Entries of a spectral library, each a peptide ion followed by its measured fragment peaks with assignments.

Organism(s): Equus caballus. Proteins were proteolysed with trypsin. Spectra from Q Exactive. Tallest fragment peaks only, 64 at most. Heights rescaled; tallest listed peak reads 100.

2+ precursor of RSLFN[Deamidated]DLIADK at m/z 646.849
101.072 = 29
102.056 = 17
110.072 = 38
115.087 = 13
120.081 = 69 (imm. F)
127.087 = 100
129.103 = 91 (y1-H2O)
130.087 = 57 (y1-NH3)
136.076 = 43
143.118 = 10
147.113 = 75 (y1)
157.097 = 12
159.092 = 24
169.134 = 15
170.097 = 12
175.119 = 25
185.093 = 19
185.166 = 36
197.129 = 15
201.124 = 59
203.140 = 12
213.160 = 16
217.082 = 12
219.150 = 10
226.119 = 12
229.119 = 28
243.118 = 35
244.130 = 15 (y2-H2O)
244.167 = 16
246.182 = 13
254.114 = 33
254.150 = 14
262.141 = 57 (y2)
263.140 = 46
272.125 = 41
274.156 = 17
302.150 = 14
333.178 = 46 (y3)
339.203 = 17
357.213 = 25
367.199 = 23
619.321 = 19 (b5)
702.407 = 37
734.349 = 96 (b6)
847.433 = 66 (b7)
932.527 = 26 (a8)
960.515 = 19 (b8)
1003.557 = 12 (a9)
1031.557 = 16 (b9)
1146.584 = 20 (b10)
Probability: 95%

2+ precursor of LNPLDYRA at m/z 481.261
102.056 = 9
110.072 = 32
114.092 = 14
115.087 = 6
117.066 = 8
120.081 = 37
129.103 = 38
130.087 = 6
131.118 = 7
136.076 = 100 (imm. Y)
138.092 = 6
141.103 = 12
147.113 = 8
152.082 = 17
156.077 = 7
157.134 = 9
159.077 = 10
170.097 = 6
171.113 = 6
175.119 = 7
177.103 = 9
180.077 = 24
183.113 = 45
183.150 = 33
185.166 = 15
186.088 = 7
187.072 = 37
187.145 = 18
191.067 = 7
193.098 = 15
194.082 = 6
200.140 = 11 (a2)
201.124 = 17
203.140 = 27
207.113 = 48
211.108 = 28 (b2-NH3)
211.145 = 7
213.160 = 7
215.139 = 9
221.093 = 14
228.135 = 18 (b2)
235.109 = 13
235.144 = 9
239.103 = 16
244.166 = 15
251.103 = 9
269.114 = 10
300.192 = 7
303.147 = 8
326.172 = 10 (internal-PLD)
338.183 = 14
350.135 = 9
367.696 = 18 (y6++)
407.691 = 6
409.221 = 87 (y3)
425.203 = 11
524.248 = 35 (y4)
618.361 = 6
635.391 = 9
637.332 = 26 (y5)
663.347 = 10
688.436 = 7
734.386 = 51 (y6)
734.455 = 7
Probability: 95%